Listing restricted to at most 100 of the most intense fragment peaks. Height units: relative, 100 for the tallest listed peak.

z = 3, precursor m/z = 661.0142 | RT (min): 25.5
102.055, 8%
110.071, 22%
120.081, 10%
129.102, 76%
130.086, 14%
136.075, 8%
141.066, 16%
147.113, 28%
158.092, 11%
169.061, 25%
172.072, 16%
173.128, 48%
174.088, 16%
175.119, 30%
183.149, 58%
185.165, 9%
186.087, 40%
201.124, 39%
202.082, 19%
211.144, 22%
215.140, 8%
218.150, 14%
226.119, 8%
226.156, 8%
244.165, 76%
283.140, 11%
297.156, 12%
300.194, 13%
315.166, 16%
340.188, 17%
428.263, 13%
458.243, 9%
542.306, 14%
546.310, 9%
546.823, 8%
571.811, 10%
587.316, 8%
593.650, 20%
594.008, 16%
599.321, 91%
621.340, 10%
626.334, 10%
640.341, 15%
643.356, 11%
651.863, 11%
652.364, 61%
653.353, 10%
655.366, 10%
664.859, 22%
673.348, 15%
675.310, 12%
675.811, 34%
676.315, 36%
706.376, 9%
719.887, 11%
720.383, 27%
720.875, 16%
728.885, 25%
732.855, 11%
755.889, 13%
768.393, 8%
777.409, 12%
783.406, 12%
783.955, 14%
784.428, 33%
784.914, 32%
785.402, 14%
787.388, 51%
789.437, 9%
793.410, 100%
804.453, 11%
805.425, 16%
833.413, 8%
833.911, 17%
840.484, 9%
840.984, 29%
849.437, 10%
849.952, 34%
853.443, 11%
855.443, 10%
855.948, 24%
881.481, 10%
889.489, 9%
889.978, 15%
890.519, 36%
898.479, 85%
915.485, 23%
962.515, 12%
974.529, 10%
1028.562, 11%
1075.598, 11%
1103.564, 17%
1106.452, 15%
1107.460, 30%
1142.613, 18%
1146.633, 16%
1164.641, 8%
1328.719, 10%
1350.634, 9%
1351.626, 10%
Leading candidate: ANPIEQSVNLKNMNGPVR, 99%
Calculated monoisotopic mass: 1980.0211 Da
Mass error: -0.2 ppm
Intensity explained: 35%
Protein's organism: Akkermansia muciniphila
Order not fixed by the main ion series: A1-N2, G15-V17
Explained peaks:
  102.06 imm. E
  158.09 a2
  169.06 b2-NH3
  175.12 y1
  186.09 b2
  283.14 b3
  297.16 internal QSV-H2O
  315.17 internal QSV
  340.19 internal PIE
  428.26 y4
  458.24 y8++
  542.31 y5
  571.81 y10++
  599.32 y16+++
  621.34 y11++
  664.86 y12++
  673.35 y6
  719.89 y13-H2O++
  728.89 y13++
  768.39 b14-H2O++
  787.39 y7
  793.41 y14++
  849.95 y15++
  898.48 y16++
  915.49 y8
  1028.56 y9
  1142.61 y10
  1328.72 y12

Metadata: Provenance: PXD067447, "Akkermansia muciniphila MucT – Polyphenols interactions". Sample origin: Akkermansia muciniphila ATCC BAA-835. Conditions of this sample: strain: MucT (ATCC BAA-835); material: cells; medium: basal medium; treatment: vehicle control; time: 12 h. Digest: trypsin. Mass spectrometer Orbitrap Exploris 480, fragmentation HCD.